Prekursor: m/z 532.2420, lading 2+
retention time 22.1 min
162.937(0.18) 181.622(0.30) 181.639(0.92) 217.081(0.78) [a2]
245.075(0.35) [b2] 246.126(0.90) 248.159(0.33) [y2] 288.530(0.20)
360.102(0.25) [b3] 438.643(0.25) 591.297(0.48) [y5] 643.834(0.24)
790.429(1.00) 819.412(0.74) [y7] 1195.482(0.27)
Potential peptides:
1. DEDLEDVTK - very strong
Chemical formula: C43H70N10O21 | Precursor mass error: -2.1 ppm | Explained intensity: 41% | Protein: Pheromone-processing carboxypeptidase KEX1 (KEX1, P09620) | Position in protein: 163-171 | Neutral mass: 1062.469 Da | Specificity: one end was not made by the enzyme

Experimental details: Sample source (organism): Saccharomyces cerevisiae. The sample: strain: BY4741; material: isolated vacuoles; genotype: vps35 deletion; time: stationary phase. Proteins were proteolysed with trypsin. For these measurements the instrument was Orbitrap Eclipse and fragmentation was done by HCD.